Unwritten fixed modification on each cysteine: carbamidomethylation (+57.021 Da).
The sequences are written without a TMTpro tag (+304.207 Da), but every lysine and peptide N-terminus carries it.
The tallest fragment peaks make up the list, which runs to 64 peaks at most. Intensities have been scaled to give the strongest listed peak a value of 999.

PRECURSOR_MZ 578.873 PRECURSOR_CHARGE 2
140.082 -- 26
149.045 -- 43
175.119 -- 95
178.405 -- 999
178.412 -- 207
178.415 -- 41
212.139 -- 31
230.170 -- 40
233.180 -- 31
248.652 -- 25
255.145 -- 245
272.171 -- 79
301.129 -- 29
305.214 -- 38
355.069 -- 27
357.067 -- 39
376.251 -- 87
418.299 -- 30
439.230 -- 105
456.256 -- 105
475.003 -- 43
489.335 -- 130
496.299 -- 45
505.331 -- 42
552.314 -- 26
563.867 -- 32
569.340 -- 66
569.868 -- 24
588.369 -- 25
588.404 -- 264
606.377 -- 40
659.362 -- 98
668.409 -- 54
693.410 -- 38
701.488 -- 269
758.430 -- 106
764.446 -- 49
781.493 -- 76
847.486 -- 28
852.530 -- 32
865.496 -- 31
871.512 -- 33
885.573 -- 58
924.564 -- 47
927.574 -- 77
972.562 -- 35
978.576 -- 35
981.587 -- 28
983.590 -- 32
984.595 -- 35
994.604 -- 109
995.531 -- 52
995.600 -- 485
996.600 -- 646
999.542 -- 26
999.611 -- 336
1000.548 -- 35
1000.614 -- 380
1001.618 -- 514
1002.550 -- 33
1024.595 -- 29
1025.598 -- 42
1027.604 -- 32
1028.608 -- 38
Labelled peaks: b4 at 701.488; b3 at 588.404; y2-NH3 at 255.145; b2 at 489.335; y4 at 456.256; y4-NH3 at 439.230; y1 at 175.119; b1 at 376.251; y2 at 272.171; y7 at 781.493; y5 at 569.340; b6 at 885.573; y6 at 668.409; tag ion at 305.214; y5-NH3 at 552.314; prec-H2O(2+) at 569.868
Candidate peptides:
* ALVLPSPR 99%
Calculated mass: 1155.7300 Da
Organism: Homo sapiens
Neutral mass: 1155.731 Da
Order not fixed by the main ion series: P5-S6

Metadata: organism=Homo sapiens. Proteins were digested with trypsin. The mass spectrometer used was Orbitrap Fusion Lumos, with HCD as the fragmentation method.